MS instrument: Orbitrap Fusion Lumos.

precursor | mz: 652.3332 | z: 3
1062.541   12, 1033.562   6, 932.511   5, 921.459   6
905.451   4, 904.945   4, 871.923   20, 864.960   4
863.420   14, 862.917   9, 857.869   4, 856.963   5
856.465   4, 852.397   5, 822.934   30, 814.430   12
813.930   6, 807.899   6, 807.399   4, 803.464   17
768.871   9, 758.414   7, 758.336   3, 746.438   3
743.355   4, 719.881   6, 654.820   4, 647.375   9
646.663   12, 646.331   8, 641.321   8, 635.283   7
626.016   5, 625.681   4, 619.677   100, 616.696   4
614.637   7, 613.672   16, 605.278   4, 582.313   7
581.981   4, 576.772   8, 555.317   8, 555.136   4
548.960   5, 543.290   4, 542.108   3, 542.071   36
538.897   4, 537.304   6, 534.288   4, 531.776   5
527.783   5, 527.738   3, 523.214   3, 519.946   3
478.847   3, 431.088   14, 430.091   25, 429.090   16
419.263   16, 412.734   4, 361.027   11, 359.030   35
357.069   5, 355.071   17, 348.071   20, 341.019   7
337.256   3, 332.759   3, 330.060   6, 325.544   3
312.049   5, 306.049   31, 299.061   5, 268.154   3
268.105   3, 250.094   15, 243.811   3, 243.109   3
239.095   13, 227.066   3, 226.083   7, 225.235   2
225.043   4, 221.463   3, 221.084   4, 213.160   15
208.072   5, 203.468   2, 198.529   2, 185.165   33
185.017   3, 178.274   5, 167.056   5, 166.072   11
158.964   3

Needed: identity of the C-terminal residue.
Lysine, i.e. K.

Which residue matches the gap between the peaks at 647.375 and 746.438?
The interval measures 99.063 and matches valine (V), residue mass 99.068.

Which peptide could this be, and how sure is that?
LVEKRES(ph)TEGVLDGSKK - 98%

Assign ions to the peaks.
a(2): 185.165
b(2): 213.160
b(7)-H3PO4²⁺: 412.734
y(4): 419.263
b(9)-H3PO4²⁺: 527.783
y(5): 534.288
internal EKRE: 543.290
b(9)²⁺: 576.772
b(10)²⁺: 605.278
y(16)³⁺: 614.637
p-H3PO4³⁺: 619.677
p-H2O³⁺: 646.331
p-NH3³⁺: 646.663
y(6): 647.375
b(11)²⁺: 654.820
b(13)-H3PO4²⁺: 719.881
y(13)²⁺: 743.355
y(7): 746.438
y(14)-H3PO4²⁺: 758.414
b(13)²⁺: 768.871
y(8): 803.464
y(14)²⁺: 807.399
y(14)²⁺+i: 807.899
y(15)-H3PO4²⁺: 822.934
y(15)-H2O²⁺: 862.917
y(15)-NH3²⁺: 863.420
y(15)²⁺: 871.923
b(16)²⁺: 904.945
b(16)²⁺+i: 905.451
y(16)²⁺: 921.459
y(9): 932.511
y(10): 1033.562